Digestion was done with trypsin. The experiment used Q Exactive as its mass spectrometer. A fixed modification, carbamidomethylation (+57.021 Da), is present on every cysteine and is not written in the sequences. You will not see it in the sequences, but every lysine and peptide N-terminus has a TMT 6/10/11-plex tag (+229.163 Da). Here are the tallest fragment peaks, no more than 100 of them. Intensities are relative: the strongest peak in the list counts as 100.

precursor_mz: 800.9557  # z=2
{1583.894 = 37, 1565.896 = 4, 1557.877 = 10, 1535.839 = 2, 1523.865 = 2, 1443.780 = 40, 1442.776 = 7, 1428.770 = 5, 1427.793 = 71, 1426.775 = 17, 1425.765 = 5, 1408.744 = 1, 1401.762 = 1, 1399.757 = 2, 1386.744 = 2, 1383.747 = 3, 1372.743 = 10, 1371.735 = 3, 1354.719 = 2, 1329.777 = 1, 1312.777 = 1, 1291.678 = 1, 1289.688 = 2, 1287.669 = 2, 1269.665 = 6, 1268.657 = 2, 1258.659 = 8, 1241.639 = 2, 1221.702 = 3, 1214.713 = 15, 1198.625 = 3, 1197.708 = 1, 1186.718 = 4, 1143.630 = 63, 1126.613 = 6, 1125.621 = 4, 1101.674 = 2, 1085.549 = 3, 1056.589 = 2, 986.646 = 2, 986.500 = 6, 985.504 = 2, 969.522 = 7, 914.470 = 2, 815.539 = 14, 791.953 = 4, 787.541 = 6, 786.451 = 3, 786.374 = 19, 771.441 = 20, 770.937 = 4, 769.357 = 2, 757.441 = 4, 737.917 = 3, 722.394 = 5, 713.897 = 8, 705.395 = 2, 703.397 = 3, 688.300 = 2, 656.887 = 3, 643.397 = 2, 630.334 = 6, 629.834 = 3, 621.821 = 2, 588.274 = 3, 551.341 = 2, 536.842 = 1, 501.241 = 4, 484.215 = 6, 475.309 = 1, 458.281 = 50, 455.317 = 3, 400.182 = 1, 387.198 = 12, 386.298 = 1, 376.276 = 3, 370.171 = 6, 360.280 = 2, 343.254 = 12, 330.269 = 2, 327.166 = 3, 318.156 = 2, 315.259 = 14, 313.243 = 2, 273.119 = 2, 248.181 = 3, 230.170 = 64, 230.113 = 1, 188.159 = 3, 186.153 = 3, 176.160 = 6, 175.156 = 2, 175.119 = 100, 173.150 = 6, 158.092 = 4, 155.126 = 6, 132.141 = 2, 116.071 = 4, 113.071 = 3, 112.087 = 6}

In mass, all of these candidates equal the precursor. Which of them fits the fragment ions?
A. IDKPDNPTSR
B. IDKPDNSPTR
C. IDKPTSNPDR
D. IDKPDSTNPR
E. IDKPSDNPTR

Best fit: C

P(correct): 99%
Identified fragments:
175.119: y1
387.198: y3
501.241: y4
588.274: y5
786.374: y7
1143.630: y8
1258.659: y9
629.834: y9(2+)
343.254: b1
458.281: b2
815.539: b3
1214.713: b7
713.897: b9(2+)
158.092: y1-17
273.119: y2-17
370.171: y3-17
484.215: y4-17
1125.621: y8-18
1126.613: y8-17
1241.639: y9-17
315.259: a1
787.541: a3
1186.718: a7
791.953: precursor-18(2+)
400.182: int. PTSN
455.317: int. KP
643.397: int. KPTS
112.087: imm(R-17)
230.170: cleaved tag